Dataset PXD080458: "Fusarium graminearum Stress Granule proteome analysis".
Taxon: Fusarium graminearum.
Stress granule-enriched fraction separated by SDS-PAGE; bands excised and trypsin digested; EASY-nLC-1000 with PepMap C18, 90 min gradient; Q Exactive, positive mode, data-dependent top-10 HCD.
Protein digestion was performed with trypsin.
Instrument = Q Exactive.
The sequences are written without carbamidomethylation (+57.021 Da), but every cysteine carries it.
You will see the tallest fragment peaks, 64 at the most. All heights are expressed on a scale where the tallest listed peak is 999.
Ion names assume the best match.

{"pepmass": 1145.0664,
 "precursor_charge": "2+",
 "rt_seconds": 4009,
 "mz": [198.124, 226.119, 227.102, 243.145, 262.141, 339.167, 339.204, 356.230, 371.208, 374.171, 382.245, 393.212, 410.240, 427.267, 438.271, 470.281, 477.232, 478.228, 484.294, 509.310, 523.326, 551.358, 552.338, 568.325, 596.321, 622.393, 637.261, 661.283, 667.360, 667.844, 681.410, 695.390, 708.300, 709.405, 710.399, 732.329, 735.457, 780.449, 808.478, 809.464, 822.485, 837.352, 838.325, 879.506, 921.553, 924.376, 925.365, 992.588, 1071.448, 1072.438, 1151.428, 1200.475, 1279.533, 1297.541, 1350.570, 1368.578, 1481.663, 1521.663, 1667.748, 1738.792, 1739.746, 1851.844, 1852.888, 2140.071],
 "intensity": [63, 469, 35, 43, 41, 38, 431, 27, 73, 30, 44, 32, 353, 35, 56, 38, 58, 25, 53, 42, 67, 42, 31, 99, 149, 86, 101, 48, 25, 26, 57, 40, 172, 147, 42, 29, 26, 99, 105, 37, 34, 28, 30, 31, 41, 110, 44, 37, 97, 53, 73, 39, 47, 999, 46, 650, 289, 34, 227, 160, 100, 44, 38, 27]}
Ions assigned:
  262.141 y2
  477.232 y4
  637.261 y5
  708.300 y6
  837.352 y7
  924.376 y8
  1071.448 y9
  1200.475 y10
  1297.541 y11
  1368.578 y12
  1481.663 y13
  1667.748 y14
  1738.792 y15
  1851.844 y16
  438.271 b4
  551.358 b5
  622.393 b6
  808.478 b7
  921.553 b8
  992.588 b9
  1279.533 y11-18
  1350.570 y12-18
  732.329 y13-18^2
  198.124 int. PQ-28
  226.119 int. PQ
  227.102 int. PE
  339.204 int. LPQ
  371.208 int. LAW
  374.171 int. PEF
  410.240 int. PQLA
  484.294 int. LAWL
  596.321 int. PQLAW
  661.283 int. PEFSEA
  709.405 int. PQLAWL
Sequences that fit:
- VLPQLAWLAPEFSEACSQDK - 0.99
Modified residues: only the fixed ones; Formula: C103H157N25O32S; Calculated mass: 2288.1147 Da; Intensity explained: 80%; Bond coverage: 14 of 19; From protein: NAD-dependent epimerase/dehydratase domain-containing protein (FUG_LOCUS257649, A0A2H3FTY9); Residues: 39-58; Protein's organism: Gibberella zeae; Residues the ladder does not order: V1-Q4, S17-Q18, D19-K20